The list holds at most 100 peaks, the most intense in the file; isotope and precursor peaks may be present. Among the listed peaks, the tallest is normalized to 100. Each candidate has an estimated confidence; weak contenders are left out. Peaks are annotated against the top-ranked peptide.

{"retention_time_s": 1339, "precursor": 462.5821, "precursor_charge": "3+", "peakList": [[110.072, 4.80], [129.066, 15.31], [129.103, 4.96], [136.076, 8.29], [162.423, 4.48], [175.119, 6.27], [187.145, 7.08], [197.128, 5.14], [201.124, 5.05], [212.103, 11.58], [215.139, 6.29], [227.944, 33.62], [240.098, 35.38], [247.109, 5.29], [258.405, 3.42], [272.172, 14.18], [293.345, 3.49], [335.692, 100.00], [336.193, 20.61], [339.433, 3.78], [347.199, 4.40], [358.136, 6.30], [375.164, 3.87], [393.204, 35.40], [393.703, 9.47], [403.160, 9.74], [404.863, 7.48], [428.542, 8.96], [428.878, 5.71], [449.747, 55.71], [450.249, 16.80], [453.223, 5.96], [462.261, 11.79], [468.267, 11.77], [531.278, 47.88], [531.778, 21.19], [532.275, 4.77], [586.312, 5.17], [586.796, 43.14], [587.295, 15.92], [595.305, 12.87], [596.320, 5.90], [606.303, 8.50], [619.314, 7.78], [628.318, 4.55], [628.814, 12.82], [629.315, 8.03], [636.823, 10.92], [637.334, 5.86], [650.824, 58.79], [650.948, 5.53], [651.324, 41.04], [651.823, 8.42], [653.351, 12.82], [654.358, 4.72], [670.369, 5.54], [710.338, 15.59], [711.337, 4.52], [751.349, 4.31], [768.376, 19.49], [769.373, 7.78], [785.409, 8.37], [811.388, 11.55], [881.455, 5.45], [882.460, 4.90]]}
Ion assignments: 136.08 imm(Y), 175.12 y1, 197.13 b2, 212.10 internal-T(-18.01)Q, 272.17 y2, 335.69 y6(2+), 336.19 y6(2+)+i, 358.14 internal-DGQG, 375.16 internal-T(-18.01)QY, 393.20 y7(2+), 393.70 y7(2+)+i, 449.75 y8(2+), 450.25 y8(2+)+i, 468.27 y4-NH3, 531.28 y9(2+), 531.78 y9(2+)+i, 532.28 y9(2+)+2i, 586.31 y10-H2O(2+), 586.80 y10-NH3(2+), 587.30 y10-NH3(2+)+i, 595.31 y10(2+), 596.32 y5-NH3, 606.30 b11(2+), 628.32 y11-NH3(2+), 636.82 y11(2+), 653.35 y6-NH3, 654.36 y6-NH3+i, 670.37 y6, 768.38 y7-NH3, 769.37 y7-NH3+i, 785.41 y7, 881.46 y8-NH3, 882.46 y8-NH3+i
Candidates:
  LT(-18.01)QYIDGQGRPR (highly likely, 90%)
Formula: C60H96N20O18
Theoretical neutral mass: 1384.7211 Da
Mass error: +2.4 ppm
Cleavages seen: 8 of 11
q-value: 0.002

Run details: Species in the dataset: Mus musculus and Heterocephalus glaber. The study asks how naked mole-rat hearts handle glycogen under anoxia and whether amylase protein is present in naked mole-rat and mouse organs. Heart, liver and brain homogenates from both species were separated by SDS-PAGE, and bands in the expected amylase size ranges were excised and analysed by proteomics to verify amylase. Sample conditions: extract: in-gel tryptic digest. Proteins were cut into peptides with trypsin. Spectra were recorded on Orbitrap Exploris 480 using HCD fragmentation.